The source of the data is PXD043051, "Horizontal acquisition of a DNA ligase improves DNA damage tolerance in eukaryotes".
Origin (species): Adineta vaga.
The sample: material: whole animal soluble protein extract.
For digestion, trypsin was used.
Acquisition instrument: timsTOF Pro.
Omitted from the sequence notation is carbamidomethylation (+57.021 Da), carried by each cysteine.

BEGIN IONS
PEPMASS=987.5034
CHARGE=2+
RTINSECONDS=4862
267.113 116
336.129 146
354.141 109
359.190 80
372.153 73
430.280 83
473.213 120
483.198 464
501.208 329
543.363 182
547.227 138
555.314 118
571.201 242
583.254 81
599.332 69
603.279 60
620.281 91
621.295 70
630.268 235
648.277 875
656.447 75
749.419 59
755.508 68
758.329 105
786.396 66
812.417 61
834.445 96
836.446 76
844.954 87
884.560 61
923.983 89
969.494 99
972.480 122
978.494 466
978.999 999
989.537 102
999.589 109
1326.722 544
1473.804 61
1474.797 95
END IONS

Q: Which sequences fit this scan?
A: EHSFFPTEDEVLLIAAR
Match confidence: 0.99
Close rivals: n/a

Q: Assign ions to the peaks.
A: b2 (267.113); b3-H2O (336.129); b3 (354.141); y4 (430.280); a4 (473.213); b4-H2O (483.198); b4 (501.208); y5 (543.363); a5 (620.281); b5-H2O (630.268); b5 (648.277); y6 (656.447); y7 (755.508); y8 (884.560); prec-H2O++ (978.494); prec-NH3++ (978.999); y9 (999.589); y12 (1326.722); y13 (1473.804); y13 13C (1474.797)

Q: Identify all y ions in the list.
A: y4, y5, y6, y7, y8, y9, y12 and y13.

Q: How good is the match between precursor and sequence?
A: Calculated m/z 987.5020 implies an error of +1.4 ppm.

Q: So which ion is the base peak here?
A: m/z 978.999 represents prec-NH3++, namely the whole peptide after loss of ammonia.

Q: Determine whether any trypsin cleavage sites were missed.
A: The peptide contains none.